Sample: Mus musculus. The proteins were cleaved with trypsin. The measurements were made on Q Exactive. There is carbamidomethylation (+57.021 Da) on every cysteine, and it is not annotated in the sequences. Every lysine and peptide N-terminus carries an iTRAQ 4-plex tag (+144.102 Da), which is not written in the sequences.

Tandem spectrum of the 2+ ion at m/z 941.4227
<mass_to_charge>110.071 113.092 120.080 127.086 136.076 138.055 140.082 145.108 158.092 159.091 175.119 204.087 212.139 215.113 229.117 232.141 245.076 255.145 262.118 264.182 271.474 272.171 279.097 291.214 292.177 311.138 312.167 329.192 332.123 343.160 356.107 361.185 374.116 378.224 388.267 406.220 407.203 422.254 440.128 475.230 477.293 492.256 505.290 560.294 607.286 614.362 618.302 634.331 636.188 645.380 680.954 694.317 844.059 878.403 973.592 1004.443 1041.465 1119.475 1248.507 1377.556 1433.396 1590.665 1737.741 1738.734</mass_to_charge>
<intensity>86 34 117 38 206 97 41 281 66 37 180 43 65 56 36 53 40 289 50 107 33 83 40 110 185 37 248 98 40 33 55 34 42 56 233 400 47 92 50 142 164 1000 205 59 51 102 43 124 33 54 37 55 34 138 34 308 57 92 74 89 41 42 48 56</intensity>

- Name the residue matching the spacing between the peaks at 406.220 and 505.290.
  Gap 99.070: valine (V), residue mass 99.068.

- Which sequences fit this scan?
  FNVEEDYFSDYGPR
Chance of being right: 99%
Other possibilities: n/a

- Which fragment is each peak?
  m/z 492.26: y_4
m/z 406.22: b_2
m/z 1004.44: y_8
m/z 255.15: y_2-NH3
m/z 145.11: tag ion
m/z 312.17: y_3-NH3
m/z 136.08: immonium Y
m/z 505.29: b_3
m/z 292.18: b_1
m/z 175.12: y_1
m/z 477.29: a_3
m/z 475.23: y_4-NH3
m/z 878.40: b_6
m/z 634.33: b_4
m/z 120.08: immonium F
m/z 264.18: a_1
m/z 329.19: y_3
m/z 1119.48: y_9
m/z 1377.56: y_11
m/z 272.17: y_2
m/z 1248.51: y_10
m/z 158.09: y_1-NH3
m/z 1041.47: b_7
m/z 378.22: a_2
m/z 356.11: internal EED-H2O
m/z 694.32: y_6
m/z 607.29: y_5
m/z 1590.67: y_13
m/z 374.12: internal EED
m/z 279.10: internal DY
m/z 245.08: internal ED
m/z 311.14: internal YF
m/z 229.12: internal VE
m/z 343.16: internal NVE